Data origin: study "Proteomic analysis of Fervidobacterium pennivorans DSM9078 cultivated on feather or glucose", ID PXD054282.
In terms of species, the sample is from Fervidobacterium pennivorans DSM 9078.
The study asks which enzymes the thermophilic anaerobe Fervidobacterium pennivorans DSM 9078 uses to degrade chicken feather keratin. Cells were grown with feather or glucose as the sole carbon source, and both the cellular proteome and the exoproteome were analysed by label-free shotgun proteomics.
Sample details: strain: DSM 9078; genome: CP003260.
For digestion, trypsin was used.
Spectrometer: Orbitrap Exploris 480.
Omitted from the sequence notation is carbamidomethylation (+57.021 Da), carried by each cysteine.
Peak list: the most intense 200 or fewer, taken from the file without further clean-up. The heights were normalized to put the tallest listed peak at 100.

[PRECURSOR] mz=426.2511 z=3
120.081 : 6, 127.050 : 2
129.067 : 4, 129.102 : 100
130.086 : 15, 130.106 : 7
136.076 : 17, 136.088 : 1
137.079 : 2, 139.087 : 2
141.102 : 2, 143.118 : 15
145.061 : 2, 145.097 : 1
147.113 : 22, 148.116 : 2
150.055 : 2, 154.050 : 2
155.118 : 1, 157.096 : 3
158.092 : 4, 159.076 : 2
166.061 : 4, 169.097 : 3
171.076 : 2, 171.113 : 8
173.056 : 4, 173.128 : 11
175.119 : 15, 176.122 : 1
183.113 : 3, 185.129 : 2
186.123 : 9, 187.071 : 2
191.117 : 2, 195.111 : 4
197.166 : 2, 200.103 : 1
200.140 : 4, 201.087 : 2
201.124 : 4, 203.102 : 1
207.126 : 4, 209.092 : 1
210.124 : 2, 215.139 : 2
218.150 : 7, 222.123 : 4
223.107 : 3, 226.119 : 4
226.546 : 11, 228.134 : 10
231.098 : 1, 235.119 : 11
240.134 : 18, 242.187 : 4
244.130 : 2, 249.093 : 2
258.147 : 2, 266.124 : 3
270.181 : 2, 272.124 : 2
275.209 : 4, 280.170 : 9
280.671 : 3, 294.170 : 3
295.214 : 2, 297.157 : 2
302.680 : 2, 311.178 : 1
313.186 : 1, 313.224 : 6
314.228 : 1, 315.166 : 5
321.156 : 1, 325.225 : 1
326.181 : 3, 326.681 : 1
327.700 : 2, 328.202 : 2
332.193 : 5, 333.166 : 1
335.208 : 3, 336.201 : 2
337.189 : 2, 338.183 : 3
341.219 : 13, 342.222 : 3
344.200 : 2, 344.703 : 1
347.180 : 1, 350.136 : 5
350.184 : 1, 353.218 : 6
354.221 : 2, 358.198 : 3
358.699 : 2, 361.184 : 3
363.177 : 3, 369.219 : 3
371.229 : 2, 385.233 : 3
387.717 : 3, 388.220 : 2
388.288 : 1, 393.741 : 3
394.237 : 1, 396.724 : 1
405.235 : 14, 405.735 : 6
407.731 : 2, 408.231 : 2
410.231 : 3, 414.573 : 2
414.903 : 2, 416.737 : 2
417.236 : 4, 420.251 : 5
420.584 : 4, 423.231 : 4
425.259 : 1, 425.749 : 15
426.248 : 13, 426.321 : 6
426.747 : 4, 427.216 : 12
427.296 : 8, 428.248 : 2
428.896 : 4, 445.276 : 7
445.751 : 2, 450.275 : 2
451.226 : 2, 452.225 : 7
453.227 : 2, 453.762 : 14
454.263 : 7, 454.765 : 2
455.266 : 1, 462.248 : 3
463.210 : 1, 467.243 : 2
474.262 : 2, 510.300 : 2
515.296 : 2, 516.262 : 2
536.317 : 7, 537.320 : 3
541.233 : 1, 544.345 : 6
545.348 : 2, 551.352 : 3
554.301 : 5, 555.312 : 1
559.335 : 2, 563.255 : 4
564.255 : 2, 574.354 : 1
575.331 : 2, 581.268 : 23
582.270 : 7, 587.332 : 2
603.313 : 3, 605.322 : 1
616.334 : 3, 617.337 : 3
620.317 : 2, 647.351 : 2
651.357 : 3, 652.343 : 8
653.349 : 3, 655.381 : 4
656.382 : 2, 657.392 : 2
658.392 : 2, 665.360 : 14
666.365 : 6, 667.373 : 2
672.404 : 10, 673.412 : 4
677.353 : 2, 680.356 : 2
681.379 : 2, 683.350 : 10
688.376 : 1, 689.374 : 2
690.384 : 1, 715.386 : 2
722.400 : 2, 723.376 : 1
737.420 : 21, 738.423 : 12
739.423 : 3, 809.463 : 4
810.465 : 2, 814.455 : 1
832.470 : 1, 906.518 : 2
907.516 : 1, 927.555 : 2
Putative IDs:
* EKIPHQVLNAK [0.99]
Mods: none; Elemental formula: C57H97N17O16; Mass error: +1.2 ppm; Cleavages seen: 10 of 10; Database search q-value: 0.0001; Residues the ladder does not order: none
Fragment assignments:
147.113  y(1)+
218.150  y(2)+
332.193  y(3)+
445.276  y(4)+
544.345  y(5)+
672.404  y(6)+
809.463  y(7)+
405.235  y(7)++
906.518  y(8)+
453.762  y(8)++
510.300  y(9)++
574.354  y(10)++
258.147  b(2)+
371.229  b(3)+
832.470  b(7)+
416.737  b(7)++
129.102  y(1)-H2O+
130.086  y(1)-NH3+
200.140  y(2)-H2O+
201.124  y(2)-NH3+
315.166  y(3)-NH3+
428.248  y(4)-NH3+
655.381  y(6)-NH3+
396.724  y(7)-NH3++
240.134  b(2)-H2O+
353.218  b(3)-H2O+
450.275  b(4)-H2O+
587.332  b(5)-H2O+
294.170  b(5)-H2O++
715.386  b(6)-H2O+
358.198  b(6)-H2O++
814.455  b(7)-H2O+
407.731  b(7)-H2O++
420.251  prec-H2O+++
426.248  prec+++
341.219  internal QVL
363.177  internal PHQ
462.248  internal PHQV
575.331  internal PHQVL
689.374  internal PHQVLN
130.106  y(1)-H2O+ M+1
148.116  y(1)+ M+1
342.222  internal QVL M+1
354.221  b(3)-H2O+ M+1
358.699  b(6)-H2O++ M+1
405.735  y(7)++ M+1
420.584  prec-H2O+++ M+1
454.263  y(8)++ M+1
454.765  y(8)++ M+2
455.266  y(8)++ M+3
545.348  y(5)+ M+1
656.382  y(6)-NH3+ M+1
673.412  y(6)+ M+1
810.465  y(7)+ M+1
907.516  y(8)+ M+1